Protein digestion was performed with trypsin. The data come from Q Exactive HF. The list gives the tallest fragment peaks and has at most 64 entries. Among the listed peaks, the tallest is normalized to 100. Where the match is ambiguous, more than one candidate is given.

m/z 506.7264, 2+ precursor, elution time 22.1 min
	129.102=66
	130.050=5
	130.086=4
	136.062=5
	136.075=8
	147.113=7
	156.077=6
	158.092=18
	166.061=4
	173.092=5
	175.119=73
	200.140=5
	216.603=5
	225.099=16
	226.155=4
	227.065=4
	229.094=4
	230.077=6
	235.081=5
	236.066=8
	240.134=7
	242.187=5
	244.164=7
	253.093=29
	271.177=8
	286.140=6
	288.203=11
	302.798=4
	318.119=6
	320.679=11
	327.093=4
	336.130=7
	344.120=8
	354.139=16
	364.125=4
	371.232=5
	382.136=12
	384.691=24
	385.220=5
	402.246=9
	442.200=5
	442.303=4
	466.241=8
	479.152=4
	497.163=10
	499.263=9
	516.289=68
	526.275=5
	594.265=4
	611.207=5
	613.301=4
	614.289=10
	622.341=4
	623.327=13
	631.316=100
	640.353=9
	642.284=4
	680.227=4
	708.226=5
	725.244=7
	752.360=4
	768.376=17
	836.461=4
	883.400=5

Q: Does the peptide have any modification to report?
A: Yes, record acetylation on the N-terminus.

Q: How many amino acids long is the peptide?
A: Number of residues: 8.

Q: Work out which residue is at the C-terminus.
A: R, that is, arginine.

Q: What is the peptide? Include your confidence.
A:
1. (ac)-SDHDNNLR	very high, 99%

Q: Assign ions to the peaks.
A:
m/z 175.12: y1
m/z 288.20: y2
m/z 402.25: y3
m/z 516.29: y4
m/z 631.32: y5
m/z 768.38: y6
m/z 384.69: y6++
m/z 883.40: y7
m/z 442.20: y7++
m/z 130.05: b1
m/z 382.14: b3
m/z 497.16: b4
m/z 611.21: b5
m/z 725.24: b6
m/z 158.09: y1-NH3
m/z 271.18: y2-NH3
m/z 385.22: y3-NH3
m/z 499.26: y4-NH3
m/z 613.30: y5-H2O
m/z 614.29: y5-NH3
m/z 227.07: b2-H2O
m/z 364.13: b3-H2O
m/z 479.15: b4-H2O
m/z 708.23: b6-NH3
m/z 354.14: a3
m/z 225.10: int. DH-CO
m/z 229.09: int. NN
m/z 230.08: int. DN
m/z 253.09: int. DH
m/z 344.12: int. DNN

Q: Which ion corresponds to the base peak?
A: The peak at m/z 631.316 belongs to y5, i.e. the last 5 residues (DNNLR), charge 1+.

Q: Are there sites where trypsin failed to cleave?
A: There are none.

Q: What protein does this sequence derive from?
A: Conidiation-specific protein 6 (CNMCM8927_007603, A0AAN6BNW7, Aspergillus lentulus), residues 2 to 9 (not unique: other genes encoding it, 1).